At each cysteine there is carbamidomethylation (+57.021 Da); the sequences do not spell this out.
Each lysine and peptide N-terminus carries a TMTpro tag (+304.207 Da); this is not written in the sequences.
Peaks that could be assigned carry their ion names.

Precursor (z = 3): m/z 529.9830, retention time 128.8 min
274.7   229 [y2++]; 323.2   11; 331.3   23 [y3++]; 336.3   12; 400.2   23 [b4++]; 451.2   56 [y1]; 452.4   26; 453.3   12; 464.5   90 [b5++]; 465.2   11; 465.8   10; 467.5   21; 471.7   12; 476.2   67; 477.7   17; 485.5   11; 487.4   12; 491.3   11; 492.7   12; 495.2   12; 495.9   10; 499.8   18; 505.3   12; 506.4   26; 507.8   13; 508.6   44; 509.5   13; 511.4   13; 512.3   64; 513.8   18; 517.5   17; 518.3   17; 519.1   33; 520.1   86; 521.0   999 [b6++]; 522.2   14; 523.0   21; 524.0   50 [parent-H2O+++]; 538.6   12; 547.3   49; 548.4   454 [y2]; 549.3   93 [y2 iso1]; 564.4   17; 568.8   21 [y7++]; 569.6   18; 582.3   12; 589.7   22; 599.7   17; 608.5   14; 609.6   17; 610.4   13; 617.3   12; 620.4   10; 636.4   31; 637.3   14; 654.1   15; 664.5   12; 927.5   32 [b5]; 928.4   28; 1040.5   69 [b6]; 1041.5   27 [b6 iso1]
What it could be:
1. FFEAQIPK [0.95]
Modifications: only the fixed ones
Formula: C64[13C]14H120N12[15N]4O18
Calculated mass: 1586.9318 Da
Mass error: -2.9 ppm
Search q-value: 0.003
From protein: Putative RNA polymerase II subunit B1 CTD phosphatase RPAP2 (RPAP2, Q8IXW5)
Residues: 146-153
Observed mass: 1586.927 Da

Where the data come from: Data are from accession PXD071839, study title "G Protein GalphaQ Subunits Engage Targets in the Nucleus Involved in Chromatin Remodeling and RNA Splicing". The sample was obtained from Homo sapiens. Conditions of this sample: strain: HEK293A; material: cells; extract: streptavidin pulldown of biotinylated proteins; multiplexed conditions: Galphaq(Q209L)-TurboID, Galphaq(wild type)-TurboID, TurboID-CaaX control. Proteins were subjected to digestion with trypsin. The peptide ions were fragmented by CID; the mass spectrometer was Orbitrap Fusion. Fragment m/z values are accurate only to about 0.5.